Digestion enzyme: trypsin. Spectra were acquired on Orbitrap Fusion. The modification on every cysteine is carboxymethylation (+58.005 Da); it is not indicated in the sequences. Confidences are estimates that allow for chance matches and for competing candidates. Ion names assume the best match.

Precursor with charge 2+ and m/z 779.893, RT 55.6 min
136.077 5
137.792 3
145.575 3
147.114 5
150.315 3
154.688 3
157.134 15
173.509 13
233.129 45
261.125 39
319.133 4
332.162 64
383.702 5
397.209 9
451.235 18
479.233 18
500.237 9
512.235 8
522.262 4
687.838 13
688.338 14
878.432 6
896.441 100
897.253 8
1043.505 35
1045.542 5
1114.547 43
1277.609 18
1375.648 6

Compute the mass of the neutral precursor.
1557.771 Da, which is the difference m/z − 1.00728 multiplied by 2.

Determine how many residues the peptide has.
It contains 14 residues.

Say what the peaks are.
y8: 896.44
int(PYA): 332.16
int(PY-CO): 233.13
y10: 1114.55
int(PY): 261.13
y9: 1043.51
int(PYAF): 479.23
y11: 1277.61
a2: 157.13
y12++ isotope: 688.34
y12++: 687.84
y3: 397.21
int(PSSLD): 500.24
y4: 512.24
y8-H2O: 878.43
Imm-Y: 136.08
y1: 147.11
y9++: 522.26

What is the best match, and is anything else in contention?
AIPYAFPSSLDYSK (confidence 99%)

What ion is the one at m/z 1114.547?
m/z 1114.547: y10, the last 10 residues (AFPSSLDYSK), charge 1+.

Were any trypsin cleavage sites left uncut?
Missed sites: 0.

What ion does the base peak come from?
The signal at m/z 896.441 corresponds to y8, namely the last 8 residues (PSSLDYSK), charge 1+.